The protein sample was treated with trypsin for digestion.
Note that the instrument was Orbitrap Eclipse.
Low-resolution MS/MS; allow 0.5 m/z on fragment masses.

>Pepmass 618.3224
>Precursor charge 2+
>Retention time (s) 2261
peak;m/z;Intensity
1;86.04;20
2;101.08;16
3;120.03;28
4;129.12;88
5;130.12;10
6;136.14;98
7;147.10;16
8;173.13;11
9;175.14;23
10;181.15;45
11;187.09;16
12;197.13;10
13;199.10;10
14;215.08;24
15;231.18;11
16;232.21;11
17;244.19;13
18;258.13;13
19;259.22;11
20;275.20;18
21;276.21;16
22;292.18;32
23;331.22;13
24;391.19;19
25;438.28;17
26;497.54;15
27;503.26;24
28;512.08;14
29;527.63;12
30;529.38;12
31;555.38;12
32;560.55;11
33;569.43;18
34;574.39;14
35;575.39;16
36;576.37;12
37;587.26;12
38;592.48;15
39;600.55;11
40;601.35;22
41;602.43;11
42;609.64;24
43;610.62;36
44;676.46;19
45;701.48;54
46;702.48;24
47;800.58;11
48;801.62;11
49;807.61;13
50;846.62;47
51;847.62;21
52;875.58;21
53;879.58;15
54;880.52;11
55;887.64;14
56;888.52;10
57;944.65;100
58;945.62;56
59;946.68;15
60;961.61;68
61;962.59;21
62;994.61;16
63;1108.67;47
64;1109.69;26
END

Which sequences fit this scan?
YQGSVGDVVVGR
Estimated probability: 0.99

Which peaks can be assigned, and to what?
175.14 -> y(1), 215.08 -> y(2)-NH3, 275.20 -> b(2)-NH3, 292.18 -> b(2), 331.22 -> y(3) or b(3)-H2O, 529.38 -> y(5), 574.39 -> b(6)-H2O, 575.39 -> b(6)-NH3, 592.48 -> b(6), 609.64 -> parent-H2O++, 701.48 -> y(7), 702.48 -> y(7) isotope, 800.58 -> y(8), 887.64 -> y(9), 888.52 -> y(9) isotope, 944.65 -> y(10), 945.62 -> y(10) isotope

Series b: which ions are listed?
b2 and b6.

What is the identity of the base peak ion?
m/z 944.65 is due to y(10), that is, the last 10 residues (GSVGDVVVGR), charge 1+.

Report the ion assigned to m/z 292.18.
The peak at m/z 292.18 belongs to b(2), i.e. the first 2 residues (YQ), charge 1+.